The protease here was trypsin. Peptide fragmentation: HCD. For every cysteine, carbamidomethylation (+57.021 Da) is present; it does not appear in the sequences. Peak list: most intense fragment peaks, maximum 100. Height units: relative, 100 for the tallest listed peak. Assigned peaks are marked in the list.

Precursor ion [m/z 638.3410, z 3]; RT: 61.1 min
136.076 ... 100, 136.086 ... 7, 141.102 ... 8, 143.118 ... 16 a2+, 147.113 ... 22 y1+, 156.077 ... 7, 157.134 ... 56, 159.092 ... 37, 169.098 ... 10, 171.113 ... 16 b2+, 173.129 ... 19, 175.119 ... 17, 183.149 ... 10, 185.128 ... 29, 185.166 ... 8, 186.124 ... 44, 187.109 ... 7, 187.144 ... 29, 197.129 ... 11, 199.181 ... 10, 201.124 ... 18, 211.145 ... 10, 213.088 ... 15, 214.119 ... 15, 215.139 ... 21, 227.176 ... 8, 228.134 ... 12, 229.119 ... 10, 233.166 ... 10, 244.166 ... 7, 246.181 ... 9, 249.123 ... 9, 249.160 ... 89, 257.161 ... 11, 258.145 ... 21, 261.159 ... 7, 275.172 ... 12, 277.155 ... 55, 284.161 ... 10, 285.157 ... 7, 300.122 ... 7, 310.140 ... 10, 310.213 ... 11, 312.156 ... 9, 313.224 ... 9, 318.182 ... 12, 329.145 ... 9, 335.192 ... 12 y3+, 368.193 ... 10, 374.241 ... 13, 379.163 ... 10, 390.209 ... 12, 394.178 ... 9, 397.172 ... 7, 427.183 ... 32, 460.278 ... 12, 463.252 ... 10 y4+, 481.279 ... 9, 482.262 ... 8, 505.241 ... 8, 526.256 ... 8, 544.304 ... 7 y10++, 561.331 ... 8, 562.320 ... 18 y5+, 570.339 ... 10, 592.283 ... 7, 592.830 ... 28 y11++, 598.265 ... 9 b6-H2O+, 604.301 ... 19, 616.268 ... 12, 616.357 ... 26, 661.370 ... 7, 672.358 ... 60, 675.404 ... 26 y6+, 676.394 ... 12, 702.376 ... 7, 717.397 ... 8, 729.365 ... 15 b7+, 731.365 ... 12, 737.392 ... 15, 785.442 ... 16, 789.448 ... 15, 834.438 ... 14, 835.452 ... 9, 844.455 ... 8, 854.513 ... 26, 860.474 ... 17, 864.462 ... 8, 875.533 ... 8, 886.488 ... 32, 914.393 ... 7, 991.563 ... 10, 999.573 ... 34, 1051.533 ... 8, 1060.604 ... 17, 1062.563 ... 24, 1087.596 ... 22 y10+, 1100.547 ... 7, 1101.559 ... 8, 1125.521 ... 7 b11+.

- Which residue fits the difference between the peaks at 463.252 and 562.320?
  The spacing comes out at 99.068. That corresponds to valine (V), residue mass 99.068.

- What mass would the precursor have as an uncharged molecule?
  1912.001 Da. Working: subtract the proton mass 1.00728 from the m/z, then multiply by 3.

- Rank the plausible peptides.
  LGCGLDLPPDSILVQSTK, very high